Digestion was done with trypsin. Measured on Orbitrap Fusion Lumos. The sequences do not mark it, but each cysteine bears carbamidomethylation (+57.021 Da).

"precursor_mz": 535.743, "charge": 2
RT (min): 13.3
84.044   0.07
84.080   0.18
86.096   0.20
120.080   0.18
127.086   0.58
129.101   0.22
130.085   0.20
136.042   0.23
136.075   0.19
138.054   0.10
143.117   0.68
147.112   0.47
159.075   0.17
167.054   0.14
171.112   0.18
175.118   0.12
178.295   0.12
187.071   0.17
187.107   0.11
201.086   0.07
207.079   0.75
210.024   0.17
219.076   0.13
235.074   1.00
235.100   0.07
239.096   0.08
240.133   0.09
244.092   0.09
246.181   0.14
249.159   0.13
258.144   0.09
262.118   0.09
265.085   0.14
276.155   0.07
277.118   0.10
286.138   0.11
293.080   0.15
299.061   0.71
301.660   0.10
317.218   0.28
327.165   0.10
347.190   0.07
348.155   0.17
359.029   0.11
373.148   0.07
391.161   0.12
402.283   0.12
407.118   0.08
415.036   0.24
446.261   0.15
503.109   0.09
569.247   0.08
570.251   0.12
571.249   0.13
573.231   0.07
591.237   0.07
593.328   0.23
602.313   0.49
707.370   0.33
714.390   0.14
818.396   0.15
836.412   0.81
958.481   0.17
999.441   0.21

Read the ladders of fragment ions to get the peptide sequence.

Precursor neutral mass is 1069.471 Da (m/z 535.743, charge state 2+).

y series from the C-terminal end, starting value H2O + H+ (19.018):
y1 147.112: +128.094 = K
y2 246.181: +99.069 = V
y3 317.218: +71.037 = A
y4 446.261: +129.043 = E
y5 593.328: +147.067 = F
y6 707.370: +114.042 = N
y7 836.412: +129.042 = E
y8 999.441: +163.029 = M(+31.99)
Last y ion to MH+: 71.04 = A

The match is the peptide AM[Dioxidation]ENFEAVK. Its calculated mass is 1069.475 Da.

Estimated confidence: high, 90%
Matched peaks: 235.074 b2, 836.412 y7, 207.079 a2, 147.112 y1, 707.370 y6, 317.218 y3, 593.328 y5, 129.101 y1-18, 999.441 y8, 130.085 y1-17, 120.080 F immonium, 84.080 K-17 immonium, 348.155 FEA internal, 818.396 y7-18, 446.261 y4, 246.181 y2, 391.161 ENF internal, 373.148 ENF-18 internal, 84.044 E-18 immonium